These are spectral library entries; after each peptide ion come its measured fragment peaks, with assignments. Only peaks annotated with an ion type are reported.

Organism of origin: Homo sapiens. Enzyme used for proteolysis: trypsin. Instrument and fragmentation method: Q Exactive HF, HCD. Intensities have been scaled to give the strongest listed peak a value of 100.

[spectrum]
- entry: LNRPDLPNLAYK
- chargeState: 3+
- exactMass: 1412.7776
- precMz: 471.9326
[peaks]
129.102 ; intensité 82 = y1-H2O
130.087 ; intensité 20 = y1-NH3
136.076 ; intensité 43 = immonium Y
147.113 ; intensité 32 = y1
228.135 ; intensité 12 = b2
310.177 ; intensité 18 = y2
353.200 ; intensité 23 = y6(2+)
381.213 ; intensité 15 = y3
596.314 ; intensité 100 = b5
608.342 ; intensité 15 = y5
650.855 ; intensité 16 = y11(2+)
705.393 ; intensité 36 = y6
709.399 ; intensité 27 = b6
Probability: 0.99

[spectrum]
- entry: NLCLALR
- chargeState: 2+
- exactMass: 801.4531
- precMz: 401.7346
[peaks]
158.092 ; intensité 16 = y1-NH3
175.119 ; intensité 59 = y1
200.139 ; intensité 75 = a2
211.108 ; intensité 11 = b2-NH3
228.135 ; intensité 12 = b2
271.176 ; intensité 7 = y2-NH3
288.138 ; intensité 7 = int(CLA)
359.240 ; intensité 19 = y3
472.324 ; intensité 23 = y4
558.307 ; intensité 11 = y5-NH3
575.334 ; intensité 100 = y5
Probability: 0.95